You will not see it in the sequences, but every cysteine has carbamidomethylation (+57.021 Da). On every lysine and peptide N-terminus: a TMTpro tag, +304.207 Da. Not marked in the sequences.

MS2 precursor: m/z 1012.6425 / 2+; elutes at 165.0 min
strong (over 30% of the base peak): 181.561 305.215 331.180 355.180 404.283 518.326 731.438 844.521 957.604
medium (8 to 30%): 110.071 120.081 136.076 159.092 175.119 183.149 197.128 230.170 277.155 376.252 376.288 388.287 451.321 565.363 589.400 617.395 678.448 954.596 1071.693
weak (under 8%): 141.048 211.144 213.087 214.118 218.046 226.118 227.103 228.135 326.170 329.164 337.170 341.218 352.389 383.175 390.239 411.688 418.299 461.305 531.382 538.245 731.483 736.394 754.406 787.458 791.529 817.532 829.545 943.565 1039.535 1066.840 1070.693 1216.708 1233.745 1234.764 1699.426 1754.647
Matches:
1. VNVNLLIYLLNK (confidence 99%)
Molecular formula: C83[13C]14H164N18[15N]4O23
Theoretical neutral mass: 2023.2691 Da
Cleavages seen: 11 of 11
Taxon: Homo sapiens
Order taken from the database: none
Peak identities: Y immonium (136.08), cleaved tag (305.22), internal-NLL (341.22), a1 (376.29), internal-LIY (390.24), b1 (404.28), y1 (451.32), b2 (518.33), y2 (565.36), a3 (589.40), b3 (617.40), y3 (678.45), b4 (731.44), y4 (791.53), b5 (844.52), y5 (954.60), b6 (957.60), b7 (1070.69), b8 (1233.75)

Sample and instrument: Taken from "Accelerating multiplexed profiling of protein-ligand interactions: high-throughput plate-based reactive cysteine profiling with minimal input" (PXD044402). The sample is from Homo sapiens. The sample: strain: HEK293T; material: cell lysate; extract: DBIA-labelled cysteine peptides, streptavidin enrichment. The digestion used trypsin. Acquired on Orbitrap Eclipse with HCD.